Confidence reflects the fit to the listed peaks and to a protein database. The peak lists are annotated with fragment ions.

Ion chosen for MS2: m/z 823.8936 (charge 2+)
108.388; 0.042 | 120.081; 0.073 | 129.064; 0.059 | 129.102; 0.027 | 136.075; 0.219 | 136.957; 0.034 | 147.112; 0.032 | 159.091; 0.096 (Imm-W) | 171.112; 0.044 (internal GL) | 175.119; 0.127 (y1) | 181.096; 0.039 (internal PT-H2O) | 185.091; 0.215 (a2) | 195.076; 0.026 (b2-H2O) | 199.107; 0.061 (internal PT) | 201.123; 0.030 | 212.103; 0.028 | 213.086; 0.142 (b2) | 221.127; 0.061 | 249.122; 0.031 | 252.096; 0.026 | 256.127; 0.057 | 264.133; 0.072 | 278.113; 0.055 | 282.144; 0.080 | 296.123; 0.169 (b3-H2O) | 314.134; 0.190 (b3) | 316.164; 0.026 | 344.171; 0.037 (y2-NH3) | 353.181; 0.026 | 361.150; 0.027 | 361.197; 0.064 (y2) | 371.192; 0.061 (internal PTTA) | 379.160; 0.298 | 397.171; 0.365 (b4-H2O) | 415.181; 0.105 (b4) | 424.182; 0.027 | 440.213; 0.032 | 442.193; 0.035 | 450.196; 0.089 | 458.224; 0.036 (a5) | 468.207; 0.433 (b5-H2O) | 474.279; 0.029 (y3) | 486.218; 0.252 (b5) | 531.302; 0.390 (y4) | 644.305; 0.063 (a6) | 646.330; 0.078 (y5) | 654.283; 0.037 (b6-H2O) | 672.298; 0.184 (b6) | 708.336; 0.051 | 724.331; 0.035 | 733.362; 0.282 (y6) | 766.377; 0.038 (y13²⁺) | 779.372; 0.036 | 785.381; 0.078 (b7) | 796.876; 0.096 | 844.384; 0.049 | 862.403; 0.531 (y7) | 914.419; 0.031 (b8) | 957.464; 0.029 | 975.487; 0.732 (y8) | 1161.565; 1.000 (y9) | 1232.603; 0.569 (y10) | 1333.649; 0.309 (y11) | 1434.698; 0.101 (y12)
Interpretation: DPTTAWLESDGLWR, 99%
Precursor error: -0.6 ppm | Protein: Uncharacterized protein (AXG93_4343s1510, A0A176VVR0) | Measured neutral mass: 1645.773 Da

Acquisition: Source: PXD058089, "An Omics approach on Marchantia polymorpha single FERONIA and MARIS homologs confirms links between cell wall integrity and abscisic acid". The sample is from Marchantia polymorpha. Recorded for this sample: run type: fraction series; material: thallus with rhizoids; pooled conditions: Tak-1, Tak-2, Mpfer-1, Mpmri-1; extract: strong cation exchange fractionation; fraction: SCX fraction 7. Proteins were proteolysed with trypsin. Spectra were acquired by HCD fragmentation; the instrument was Q Exactive Plus.